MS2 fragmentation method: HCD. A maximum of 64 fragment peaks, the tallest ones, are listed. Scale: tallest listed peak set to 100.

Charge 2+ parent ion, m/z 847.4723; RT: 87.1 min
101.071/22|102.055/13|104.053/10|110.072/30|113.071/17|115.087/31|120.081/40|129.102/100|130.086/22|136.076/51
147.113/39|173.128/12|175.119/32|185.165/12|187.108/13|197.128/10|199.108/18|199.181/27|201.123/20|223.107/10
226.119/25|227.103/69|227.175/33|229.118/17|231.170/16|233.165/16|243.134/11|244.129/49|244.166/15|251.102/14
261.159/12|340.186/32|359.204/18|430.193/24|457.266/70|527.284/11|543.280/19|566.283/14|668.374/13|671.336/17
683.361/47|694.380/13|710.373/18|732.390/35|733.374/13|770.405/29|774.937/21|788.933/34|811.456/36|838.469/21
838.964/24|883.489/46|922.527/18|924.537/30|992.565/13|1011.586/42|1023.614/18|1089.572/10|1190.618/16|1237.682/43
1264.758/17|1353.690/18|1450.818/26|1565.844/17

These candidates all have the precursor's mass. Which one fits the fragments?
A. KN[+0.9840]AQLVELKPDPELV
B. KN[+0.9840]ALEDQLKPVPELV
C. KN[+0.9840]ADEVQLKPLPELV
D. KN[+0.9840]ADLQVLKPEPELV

Which one? D, KN[+0.9840]ADLQVLKPEPELV.

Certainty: confident, 99%
Ions assigned:
Imm-Q: 101.07
Imm-E: 102.06
int(DL-CO): 201.12
b2-H2O: 226.12
b2-NH3: 227.10
int(DL): 229.12
y2: 231.17
int(EL): 243.13
b2: 244.13
int(PEL): 340.19
b4: 430.19
y4: 457.27
b5: 543.28
int(PEPEL): 566.28
b6: 671.34
y6: 683.36
b13++: 732.39
b7: 770.41
b14++: 788.93
y7: 811.46
precursor-H2O++: 838.47
precursor-NH3++: 838.96
b8: 883.49
y8: 924.54
b9: 1011.59
y9: 1023.61
b11: 1237.68
y11: 1264.76
y13: 1450.82
y14: 1565.84